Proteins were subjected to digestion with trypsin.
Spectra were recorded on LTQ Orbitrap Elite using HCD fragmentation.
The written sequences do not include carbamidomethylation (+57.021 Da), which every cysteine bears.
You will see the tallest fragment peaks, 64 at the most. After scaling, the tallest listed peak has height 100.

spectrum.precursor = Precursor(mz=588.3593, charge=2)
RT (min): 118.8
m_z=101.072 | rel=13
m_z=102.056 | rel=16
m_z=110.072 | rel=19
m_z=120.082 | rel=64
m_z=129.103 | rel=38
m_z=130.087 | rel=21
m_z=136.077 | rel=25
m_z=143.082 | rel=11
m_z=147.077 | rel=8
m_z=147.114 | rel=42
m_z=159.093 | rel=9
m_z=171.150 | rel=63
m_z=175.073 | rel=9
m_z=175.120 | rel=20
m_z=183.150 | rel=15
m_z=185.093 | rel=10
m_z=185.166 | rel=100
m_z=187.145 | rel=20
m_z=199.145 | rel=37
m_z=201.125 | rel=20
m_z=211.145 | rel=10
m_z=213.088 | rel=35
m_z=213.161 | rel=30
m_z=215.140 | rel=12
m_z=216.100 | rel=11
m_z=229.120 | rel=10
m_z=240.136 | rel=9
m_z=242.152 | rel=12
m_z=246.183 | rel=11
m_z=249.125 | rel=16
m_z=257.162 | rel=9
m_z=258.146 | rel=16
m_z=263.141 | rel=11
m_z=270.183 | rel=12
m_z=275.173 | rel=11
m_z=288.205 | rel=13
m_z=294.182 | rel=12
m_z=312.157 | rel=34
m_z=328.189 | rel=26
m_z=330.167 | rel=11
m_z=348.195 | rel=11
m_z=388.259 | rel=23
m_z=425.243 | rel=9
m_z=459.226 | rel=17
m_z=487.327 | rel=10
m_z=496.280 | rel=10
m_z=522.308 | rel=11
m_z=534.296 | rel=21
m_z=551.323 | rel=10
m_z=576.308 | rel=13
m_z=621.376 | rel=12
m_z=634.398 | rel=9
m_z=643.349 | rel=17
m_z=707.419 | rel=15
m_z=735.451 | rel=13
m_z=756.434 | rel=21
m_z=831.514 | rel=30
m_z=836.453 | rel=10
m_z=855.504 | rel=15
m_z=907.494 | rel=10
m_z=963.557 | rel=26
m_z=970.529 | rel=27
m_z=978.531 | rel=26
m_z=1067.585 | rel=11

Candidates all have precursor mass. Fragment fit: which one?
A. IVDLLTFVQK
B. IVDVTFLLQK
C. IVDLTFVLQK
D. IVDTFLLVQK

IVDLTFVLQK, listed as C.

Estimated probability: 99%
Fragment assignments:
mz,ion
185.17,a2
120.08,Imm-F
147.11,y1
129.10,y1-H2O
312.16,internal DLT-H2O
213.16,b2
963.56,y8
328.19,b3
388.26,y3
130.09,y1-NH3
258.15,y2-NH3
735.45,y6
101.07,Imm-Q
330.17,internal DLT
275.17,y2
348.20,internal TFV
487.33,y4
257.16,y2-H2O
634.40,y5